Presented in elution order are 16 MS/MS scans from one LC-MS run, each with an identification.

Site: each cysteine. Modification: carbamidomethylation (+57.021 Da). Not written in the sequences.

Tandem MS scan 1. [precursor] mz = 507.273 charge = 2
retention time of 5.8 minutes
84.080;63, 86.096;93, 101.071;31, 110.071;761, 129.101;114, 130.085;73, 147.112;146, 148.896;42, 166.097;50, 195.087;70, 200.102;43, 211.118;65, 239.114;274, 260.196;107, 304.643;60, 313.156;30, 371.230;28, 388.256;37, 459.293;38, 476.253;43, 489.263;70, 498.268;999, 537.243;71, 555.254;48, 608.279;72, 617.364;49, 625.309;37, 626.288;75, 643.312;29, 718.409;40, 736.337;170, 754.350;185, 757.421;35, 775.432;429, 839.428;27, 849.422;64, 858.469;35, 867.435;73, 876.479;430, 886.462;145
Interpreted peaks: 147.112: y1+ +K, 260.196: y2+ +L, 388.256: y3+ +Q, 459.293: y4+ +A, 617.364: y6+ +GT, 718.409: y7+ +T, 775.432: y8+ +G, 876.479: y9+ +T, 239.114: b2+ +HT, 555.254: b6+, 626.288: b7+ +A, 754.350: b8+ +Q, 867.435: b9+ +L, 129.101: y1-H2O+, 130.085: y1-NH3+, 371.230: y3-NH3+, 757.421: y8-H2O+, 858.469: y9-H2O+, 537.243: b6-H2O+, 608.279: b7-H2O+, 304.643: b7-H2O++, 736.337: b8-H2O+, 849.422: b9-H2O+, 211.118: a2+, 498.268: parent-H2O++, 200.102: internal AQ, 84.080: K-NH3 immonium, 86.096: L/I immonium, 101.071: Q immonium, 110.071: H immonium
Top hit: HTGTGTAQLK 0.99
Modified residues: none
Monoisotopic mass: 1012.5302 Da
Bonds covered: 8 of 9
Order not shown by the fragments: G5-T6

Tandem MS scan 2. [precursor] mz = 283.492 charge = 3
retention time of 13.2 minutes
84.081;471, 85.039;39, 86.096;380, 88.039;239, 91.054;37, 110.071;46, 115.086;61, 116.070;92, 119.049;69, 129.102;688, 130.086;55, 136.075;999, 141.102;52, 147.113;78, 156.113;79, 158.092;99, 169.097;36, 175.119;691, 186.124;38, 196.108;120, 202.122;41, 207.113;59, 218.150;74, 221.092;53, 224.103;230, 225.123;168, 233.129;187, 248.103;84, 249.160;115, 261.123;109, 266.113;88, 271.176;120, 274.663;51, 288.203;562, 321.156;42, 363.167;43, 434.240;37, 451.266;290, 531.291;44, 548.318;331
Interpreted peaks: 175.119: y1+ +R, 288.203: y2+ +I, 451.266: y3+ +Y, 548.318: y4+ +P, 274.663: y4++, 158.092: y1-NH3+, 271.176: y2-NH3+, 434.240: y3-NH3+, 531.291: y4-NH3+, 88.039: a1+, 186.124: internal GK, 233.129: internal PY-CO, 261.123: internal PY, 84.081: K-NH3 immonium, 86.096: L/I immonium, 136.075: Y immonium
Top hit: DGKPYIR 0.95
Modified residues: none
Monoisotopic mass: 847.4552 Da
Bonds covered: 4 of 6
Order not shown by the fragments: D1-K3

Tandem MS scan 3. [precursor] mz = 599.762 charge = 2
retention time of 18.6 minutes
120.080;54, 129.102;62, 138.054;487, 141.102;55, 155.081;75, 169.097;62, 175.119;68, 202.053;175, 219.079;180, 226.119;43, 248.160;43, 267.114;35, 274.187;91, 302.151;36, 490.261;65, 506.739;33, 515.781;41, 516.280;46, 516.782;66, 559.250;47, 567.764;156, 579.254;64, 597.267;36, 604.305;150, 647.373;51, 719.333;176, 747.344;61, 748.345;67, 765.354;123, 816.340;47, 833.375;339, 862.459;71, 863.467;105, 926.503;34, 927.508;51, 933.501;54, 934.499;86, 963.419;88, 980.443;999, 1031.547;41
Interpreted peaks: 175.119: y1+ +R, 274.187: y2+ +V, 490.261: y4+ +SE, 604.305: y5+ +N, 719.333: y6+ +D, 833.375: y7+ +N, 980.443: y8+ +F, 219.079: b2+ +AM(+15.99), 963.419: y8-NH3+, 155.081: b2-CH4SO+, 302.151: b3-CH4SO+, 567.764: parent-CH4SO++, 120.080: F immonium
Top hit: AM(+15.99)FNDNSEVR 0.99
Modified residues: oxidation on M2
Monoisotopic mass: 1197.5084 Da
Bonds covered: 7 of 9
Order not shown by the fragments: A1-M2, S7-E8
Probable co-eluting peptide: EAGHTTPAPAGSATQAVTK, charge 3, m/z 598.97; its peaks: 248.160: y2+, 647.373: y6+, 765.354: b8+, 862.459: y9+, 933.501: y10+

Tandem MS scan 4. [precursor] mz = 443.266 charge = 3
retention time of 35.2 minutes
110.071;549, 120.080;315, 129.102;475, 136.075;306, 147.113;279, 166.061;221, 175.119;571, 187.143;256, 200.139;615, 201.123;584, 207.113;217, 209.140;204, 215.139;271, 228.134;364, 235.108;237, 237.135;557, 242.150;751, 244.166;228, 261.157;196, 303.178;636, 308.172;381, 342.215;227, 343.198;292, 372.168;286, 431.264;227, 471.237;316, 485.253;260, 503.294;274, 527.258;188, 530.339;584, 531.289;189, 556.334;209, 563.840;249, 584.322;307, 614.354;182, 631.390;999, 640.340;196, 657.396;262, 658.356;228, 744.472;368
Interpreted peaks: 147.113: y1+ +K, 530.339: y4+ +NLR, 631.390: y5+ +T, 744.472: y6+ +L, 237.135: b2+ +VH, 308.172: b3+ +A, 471.237: b4+ +Y, 584.322: b5+ +L, 129.102: y1-H2O+, 200.139: y3-NH3++, 209.140: a2+, 187.143: internal LT-CO, 207.113: internal AY-CO, 215.139: internal LT, 228.134: internal NL, 235.108: internal AY, 372.168: internal HAY, 485.253: internal HAYL, 110.071: H immonium, 136.075: Y immonium
Top hit: VHAYLLTNLRK 0.99
Modified residues: none
Monoisotopic mass: 1326.7772 Da
Bonds covered: 7 of 10
Order not shown by the fragments: V1-H2, N8-R10

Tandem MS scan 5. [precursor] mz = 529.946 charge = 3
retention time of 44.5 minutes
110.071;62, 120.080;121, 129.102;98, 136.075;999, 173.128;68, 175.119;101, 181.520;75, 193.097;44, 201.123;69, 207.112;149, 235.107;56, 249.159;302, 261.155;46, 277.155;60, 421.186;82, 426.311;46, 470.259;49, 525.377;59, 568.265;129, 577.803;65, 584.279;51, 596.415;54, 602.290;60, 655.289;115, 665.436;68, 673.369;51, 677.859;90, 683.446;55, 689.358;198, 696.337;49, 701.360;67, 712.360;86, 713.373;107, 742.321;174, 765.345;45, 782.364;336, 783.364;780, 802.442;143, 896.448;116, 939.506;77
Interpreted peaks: 261.155: y2+ +NK, 421.186: y3+ +C, 655.289: y5+ +SF, 742.321: y6+ +S, 426.311: b4+, 525.377: b5+ +V, 596.415: b6+ +A, 683.446: b7+ +S, 129.102: y1-H2O+, 665.436: b7-H2O+, 712.360: b13-H2O++, 120.080: F immonium, 136.075: Y immonium
Top hit: KVVVVASYSSFCNK 0.99
Modified residues: only the fixed ones
Monoisotopic mass: 1586.8127 Da
Bonds covered: 8 of 13
Order not shown by the fragments: K1-V4, S10-F11, N13-K14

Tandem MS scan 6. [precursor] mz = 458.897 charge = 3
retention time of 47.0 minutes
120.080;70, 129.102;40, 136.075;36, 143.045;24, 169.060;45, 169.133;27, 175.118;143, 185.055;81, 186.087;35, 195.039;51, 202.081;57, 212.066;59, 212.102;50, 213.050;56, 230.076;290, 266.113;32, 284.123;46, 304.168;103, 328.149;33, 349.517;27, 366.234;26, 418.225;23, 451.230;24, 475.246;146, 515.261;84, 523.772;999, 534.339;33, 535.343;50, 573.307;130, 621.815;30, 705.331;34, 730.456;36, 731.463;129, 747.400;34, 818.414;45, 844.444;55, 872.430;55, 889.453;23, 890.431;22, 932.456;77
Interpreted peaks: 175.118: y1+ +R, 451.230: y3+ +FE, 304.168: y4++ +R, 418.225: y6++ +ID, 475.246: y7++ +N, 523.772: y8++ +P, 349.517: y8+++, 573.307: y9++ +V, 230.076: b2+ +DN, 705.331: y5-NH3+, 818.414: y6-NH3+, 932.456: y7-NH3+, 515.261: y8-NH3++, 621.815: y10-NH3++, 212.066: b2-H2O+, 213.050: b2-NH3+, 202.081: a2+, 212.102: internal PN, 120.080: F immonium
Top hit: DNVPNIDRFER 0.99
Modified residues: none
Monoisotopic mass: 1373.6688 Da
Bonds covered: 7 of 10
Order not shown by the fragments: D1-N2, I6-D7, F9-E10

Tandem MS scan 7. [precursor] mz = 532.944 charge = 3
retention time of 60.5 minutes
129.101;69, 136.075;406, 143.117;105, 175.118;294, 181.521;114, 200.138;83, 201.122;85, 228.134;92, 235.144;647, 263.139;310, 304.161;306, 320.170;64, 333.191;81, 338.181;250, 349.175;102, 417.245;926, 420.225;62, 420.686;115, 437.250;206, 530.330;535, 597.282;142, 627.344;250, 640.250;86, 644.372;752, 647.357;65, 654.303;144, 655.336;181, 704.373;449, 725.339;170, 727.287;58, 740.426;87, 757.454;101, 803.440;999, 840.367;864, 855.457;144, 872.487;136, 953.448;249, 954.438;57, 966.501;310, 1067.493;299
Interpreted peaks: 175.118: y1+ +R, 304.161: y2+ +E, 417.245: y3+ +L, 530.330: y4+ +I, 644.372: y5+ +N, 757.454: y6+ +L, 872.487: y7+ +D, 201.122: b2+ +LS, 338.181: b3+ +H, 437.250: b4+ +V, 597.282: b5+ +C, 654.303: b6+ +G, 725.339: b7+ +A, 840.367: b8+ +D, 420.686: b8++, 953.448: b9+ +L, 1067.493: b10+ +N, 627.344: y5-NH3+, 740.426: y6-NH3+, 855.457: y7-NH3+, 320.170: b3-H2O+, 200.138: internal LN-CO, 228.134: internal LN
Top hit: LSHVCGADLNILER 0.99
Modified residues: only the fixed ones
Monoisotopic mass: 1595.8090 Da
Bonds covered: 12 of 13
Order not shown by the fragments: L1-S2
Probable co-eluting peptide: VYVGNLSWK, charge 2, m/z 533.29; its peaks: 263.139: b2+, 333.191: y2+, 420.225: y3+, 704.373: y6+, 803.440: y7+, 966.501: y8+

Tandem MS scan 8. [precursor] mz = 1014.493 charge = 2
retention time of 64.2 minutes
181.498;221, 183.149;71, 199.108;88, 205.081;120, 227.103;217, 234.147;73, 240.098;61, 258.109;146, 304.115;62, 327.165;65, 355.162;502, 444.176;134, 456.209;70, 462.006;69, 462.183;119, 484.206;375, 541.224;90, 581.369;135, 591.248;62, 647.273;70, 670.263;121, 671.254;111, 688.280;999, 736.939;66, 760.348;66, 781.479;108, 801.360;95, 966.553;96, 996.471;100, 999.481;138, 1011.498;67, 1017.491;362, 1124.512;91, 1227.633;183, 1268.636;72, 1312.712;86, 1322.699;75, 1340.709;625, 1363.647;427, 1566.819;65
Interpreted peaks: 205.081: y2+ +GE, 462.183: y4+ +QE, 688.280: y6+ +PE, 801.360: y7+ +L, 1011.498: y9+ +PL, 1268.636: y11+ +KE, 304.115: b3+ +STD, 647.273: b7+, 760.348: b8+ +L, 1017.491: b10+ +KE, 1227.633: b12+ +PL, 1340.709: b13+ +L, 1566.819: b15+ +PE, 444.176: y4-H2O+, 670.263: y6-H2O+, 671.254: y6-NH3+, 999.481: b10-H2O+, 1322.699: b13-H2O+, 1312.712: a13+, 199.108: internal EP-CO, 227.103: internal EP, 240.098: internal EQ-H2O, 258.109: internal EQ, 355.162: internal PEQ, 484.206: internal PEQE, 541.224: internal PEQEG
Top hit: STDAGQSLKEPLLPEQEGE 0.90
Modified residues: none
Monoisotopic mass: 2026.9695 Da
Bonds covered: 8 of 18
Order not shown by the fragments: S1-D3, A4-S7, K9-E10, P11-L12, P14-E15, Q16-E17, G18-E19

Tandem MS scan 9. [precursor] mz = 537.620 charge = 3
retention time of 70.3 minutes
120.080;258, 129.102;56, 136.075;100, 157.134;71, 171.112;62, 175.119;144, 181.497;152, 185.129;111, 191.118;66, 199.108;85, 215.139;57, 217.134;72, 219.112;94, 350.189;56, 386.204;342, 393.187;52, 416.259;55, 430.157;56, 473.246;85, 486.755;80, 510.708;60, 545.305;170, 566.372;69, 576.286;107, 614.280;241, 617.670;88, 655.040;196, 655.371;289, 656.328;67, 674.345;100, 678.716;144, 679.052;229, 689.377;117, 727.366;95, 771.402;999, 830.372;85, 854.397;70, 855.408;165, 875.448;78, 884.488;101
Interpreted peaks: 175.119: y1+ +R, 416.259: y3+ +IQ, 545.305: y4+ +E, 674.345: y5+ +E, 771.402: y6+ +P, 386.204: y6++, 884.488: y7+ +L, 185.129: b2+ +LA, 614.280: b6+, 727.366: b7+ +I, 656.328: y5-H2O+, 157.134: a2+, 430.157: internal ADQD
Top hit: LAADQDILPEEIQR 0.99
Modified residues: none
Monoisotopic mass: 1609.8312 Da
Bonds covered: 8 of 13
Order not shown by the fragments: L1-A2, A3-D6, I12-Q13

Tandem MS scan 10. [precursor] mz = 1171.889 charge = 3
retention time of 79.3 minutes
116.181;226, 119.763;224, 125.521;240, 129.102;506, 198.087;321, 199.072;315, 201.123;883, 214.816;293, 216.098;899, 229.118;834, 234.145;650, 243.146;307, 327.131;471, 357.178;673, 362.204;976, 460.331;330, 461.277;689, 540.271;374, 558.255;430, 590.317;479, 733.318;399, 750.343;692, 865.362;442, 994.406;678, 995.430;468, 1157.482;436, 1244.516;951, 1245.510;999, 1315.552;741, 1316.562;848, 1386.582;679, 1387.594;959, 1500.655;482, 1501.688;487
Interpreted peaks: 234.145: y2+ +SK, 362.204: y3+ +Q, 461.277: y4+ +V, 590.317: y5+ +E, 750.343: y6+ +C, 865.362: y7+ +D, 994.406: y8+ +E, 1157.482: y9+ +Y, 1244.516: y10+ +S, 1315.552: y11+ +A, 1386.582: y12+ +A, 229.118: b2+ +VE, 357.178: b3+ +Q, 129.102: y1-H2O+, 733.318: y6-NH3+, 201.123: a2+, 198.087: internal QS-H2O, 216.098: internal QS, 243.146: internal NK, 1245.510: y10+ iso1, 1316.562: y11+ iso1, 1387.594: y12+ iso1
Top hit: VEQSQLTGESVTVNKDAEVLAASYEDCEVQSK 0.90
Modified residues: only the fixed ones
Monoisotopic mass: 3512.6465 Da
Bonds covered: 13 of 31
Order not shown by the fragments: V1-E2, S4-L20, S31-K32

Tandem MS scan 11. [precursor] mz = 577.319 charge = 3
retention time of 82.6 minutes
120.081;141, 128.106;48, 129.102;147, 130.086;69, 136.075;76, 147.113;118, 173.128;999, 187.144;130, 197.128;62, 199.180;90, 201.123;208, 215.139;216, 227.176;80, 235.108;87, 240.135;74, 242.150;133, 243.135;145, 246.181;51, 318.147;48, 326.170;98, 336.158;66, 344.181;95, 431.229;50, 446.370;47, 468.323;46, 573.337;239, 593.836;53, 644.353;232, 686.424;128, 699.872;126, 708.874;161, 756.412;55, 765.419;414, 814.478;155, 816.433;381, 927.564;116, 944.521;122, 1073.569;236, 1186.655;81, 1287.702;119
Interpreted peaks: 147.113: y1+ +K, 246.181: y2+ +V, 197.128: y3++ +F, 816.433: y6+ +PYY, 944.521: y7+ +K, 1073.569: y8+ +E, 1186.655: y9+ +I, 593.836: y9++, 1287.702: y10+ +T, 644.353: y10++, 708.874: y11++ +E, 765.419: y12++ +I, 201.123: b2+ +SI, 129.102: y1-H2O+, 130.086: y1-NH3+, 699.872: y11-H2O++, 756.412: y12-H2O++, 173.128: a2+, 187.144: internal TI-CO, 199.180: internal II-CO, 215.139: internal TI, 227.176: internal II, 243.135: internal IE, 326.170: internal IET-H2O, 344.181: internal IET, 120.081: F immonium, 136.075: Y immonium
Top hit: SIIETIEKPYYFVK 0.99
Modified residues: none
Monoisotopic mass: 1728.9338 Da
Bonds covered: 10 of 13
Order not shown by the fragments: S1-I2, P9-Y11

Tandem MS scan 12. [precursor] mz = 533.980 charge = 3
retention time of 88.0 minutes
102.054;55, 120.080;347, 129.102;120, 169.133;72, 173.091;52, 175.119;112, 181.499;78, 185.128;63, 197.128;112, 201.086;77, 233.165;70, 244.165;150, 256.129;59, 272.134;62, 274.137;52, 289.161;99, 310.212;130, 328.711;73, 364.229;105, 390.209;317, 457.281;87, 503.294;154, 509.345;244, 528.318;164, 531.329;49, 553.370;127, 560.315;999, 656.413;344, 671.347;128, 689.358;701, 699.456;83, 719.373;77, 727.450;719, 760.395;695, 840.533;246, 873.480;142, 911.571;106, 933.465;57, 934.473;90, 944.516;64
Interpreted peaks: 175.119: y1+ +R, 289.161: y2+ +N, 390.209: y3+ +T, 503.294: y4+ +L, 560.315: y5+ +G, 689.358: y6+ +E, 760.395: y7+ +A, 873.480: y8+ +L, 944.516: y9+ +A, 509.345: b5+, 656.413: b6+ +F, 328.711: b6++, 727.450: b7+ +A, 364.229: b7++, 840.533: b8+ +L, 911.571: b9+ +A, 272.134: y2-NH3+, 671.347: y6-H2O+, 699.456: a7+, 169.133: internal PV-CO, 173.091: internal AE-CO, 185.128: internal AL, 197.128: internal PV, 201.086: internal AE, 310.212: internal PVL, 457.281: internal PVLF, 528.318: internal PVLFA, 102.054: E immonium, 120.080: F immonium
Top hit: KAPVLFALAEGLTNR 0.99
Modified residues: none
Monoisotopic mass: 1598.9144 Da
Bonds covered: 10 of 14
Order not shown by the fragments: K1-L5

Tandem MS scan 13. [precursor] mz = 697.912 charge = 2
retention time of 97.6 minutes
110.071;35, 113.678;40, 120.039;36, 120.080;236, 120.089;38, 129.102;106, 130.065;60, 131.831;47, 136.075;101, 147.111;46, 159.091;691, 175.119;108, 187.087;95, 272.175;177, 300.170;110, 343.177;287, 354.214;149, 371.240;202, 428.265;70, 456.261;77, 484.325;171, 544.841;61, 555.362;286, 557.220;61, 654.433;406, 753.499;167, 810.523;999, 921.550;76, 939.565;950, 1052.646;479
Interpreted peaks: 175.119: y1+ +R, 371.240: y3+ +PV, 484.325: y4+ +L, 555.362: y5+ +A, 654.433: y6+ +V, 753.499: y7+ +V, 810.523: y8+ +G, 939.565: y9+ +E, 1052.646: y10+ +L, 343.177: b3+ +GVW, 456.261: b4+ +L, 354.214: y3-NH3+, 921.550: y9-H2O+, 129.102: a2+, 428.265: a4+, 272.175: internal WL-CO, 300.170: internal WL, 159.091: W immonium
Top hit: GVWLEGVVALPVR 0.99
Modified residues: none
Monoisotopic mass: 1393.8082 Da
Bonds covered: 9 of 12
Order not shown by the fragments: G1-W3, P11-V12

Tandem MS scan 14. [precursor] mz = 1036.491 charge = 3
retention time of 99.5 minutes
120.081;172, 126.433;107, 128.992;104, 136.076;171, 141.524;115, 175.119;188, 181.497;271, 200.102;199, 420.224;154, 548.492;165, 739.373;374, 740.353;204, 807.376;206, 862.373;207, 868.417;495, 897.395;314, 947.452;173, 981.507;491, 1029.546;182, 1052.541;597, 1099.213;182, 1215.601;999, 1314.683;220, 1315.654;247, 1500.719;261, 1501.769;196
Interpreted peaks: 175.119: y1+ +R, 420.224: y4+ +STG, 739.373: y7+ +TFA, 868.417: y8+ +E, 981.507: y9+ +I, 1052.541: y10+ +A, 1215.601: y11+ +Y, 1314.683: y12+ +V, 1500.719: y14+ +GE, 807.376: b9+, 897.395: b18++, 120.081: F immonium, 136.076: Y immonium
Top hit: APGGQTSHAPSNIMEEGEVYAIETFASTGR 0.90
Modified residues: none
Monoisotopic mass: 3106.4302 Da
Bonds covered: 10 of 29
Order not shown by the fragments: A1-A9, P10-E16, G17-E18, T24-A26, S27-G29

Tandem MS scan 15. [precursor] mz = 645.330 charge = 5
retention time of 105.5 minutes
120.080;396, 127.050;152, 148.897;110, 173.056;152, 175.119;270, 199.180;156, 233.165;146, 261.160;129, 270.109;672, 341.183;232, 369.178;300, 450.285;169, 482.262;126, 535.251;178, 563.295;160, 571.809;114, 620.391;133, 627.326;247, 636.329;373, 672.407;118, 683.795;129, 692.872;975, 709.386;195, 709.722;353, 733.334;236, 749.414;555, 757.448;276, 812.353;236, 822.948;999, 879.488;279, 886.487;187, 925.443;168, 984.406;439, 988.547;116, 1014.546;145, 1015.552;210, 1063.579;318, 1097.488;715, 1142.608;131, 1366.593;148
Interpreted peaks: 175.119: y1+ +R, 450.285: y3+ +FK, 620.391: y5+ +AV, 757.448: y6+ +H, 886.487: y7+ +E, 1014.546: y8+ +Q, 1142.608: y9+ +Q, 571.809: y9++, 636.329: y10++ +E, 692.872: y11++ +L, 749.414: y12++ +I, 822.948: y13++ +F, 879.488: y14++ +I, 1063.579: y18++, 709.386: y18+++, 173.056: b2+ +GD, 984.406: b9+, 1097.488: b10+ +I, 1366.593: b13+ +PGD, 683.795: b13++, 733.334: b14++ +V, 563.295: y9-NH3++, 627.326: y10-H2O++, 233.165: internal IF-CO, 261.160: internal IF, 270.109: internal PGD, 369.178: internal PGDV, 482.262: internal PGDVI, 120.080: F immonium, 709.722: y18+++ iso1
Top hit: GDADERPNEIPGDVIFILEQQEHAVFKR 0.99
Modified residues: none
Monoisotopic mass: 3221.6105 Da
Bonds covered: 16 of 27
Order not shown by the fragments: G1-D2, A3-E9, P11-D13, A24-V25, F26-K27

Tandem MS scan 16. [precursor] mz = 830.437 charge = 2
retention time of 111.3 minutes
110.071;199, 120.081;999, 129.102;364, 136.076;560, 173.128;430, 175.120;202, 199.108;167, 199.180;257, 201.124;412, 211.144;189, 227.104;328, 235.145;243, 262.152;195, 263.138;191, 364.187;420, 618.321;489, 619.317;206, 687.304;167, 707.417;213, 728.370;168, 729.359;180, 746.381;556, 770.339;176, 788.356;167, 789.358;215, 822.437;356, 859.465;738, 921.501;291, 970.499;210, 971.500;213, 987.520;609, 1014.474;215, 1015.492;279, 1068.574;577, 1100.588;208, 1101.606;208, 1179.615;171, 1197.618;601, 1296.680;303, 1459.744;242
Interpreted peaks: 822.437: y7+, 921.501: y8+ +V, 1068.574: y9+ +F, 1197.618: y10+ +E, 1296.680: y11+ +V, 1459.744: y12+ +Y, 201.124: b2+ +SI, 364.187: b3+ +Y, 129.102: y1-H2O+, 1179.615: y10-H2O+, 173.128: a2+, 235.145: internal YV-CO, 263.138: internal YV, 120.081: F immonium, 136.076: Y immonium
Top hit: SIYVEFVDSFNVLK 0.99
Modified residues: none
Monoisotopic mass: 1658.8556 Da
Bonds covered: 6 of 13
Order not shown by the fragments: S1-I2, D8-K14

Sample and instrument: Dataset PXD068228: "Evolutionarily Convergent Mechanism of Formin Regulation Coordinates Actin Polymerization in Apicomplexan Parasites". The sample originates from Toxoplasma gondii ME49. The sample: strain: ME49; extract: in-gel tryptic digest. The peptides result from digestion with trypsin. Acquisition instrument: Orbitrap Eclipse.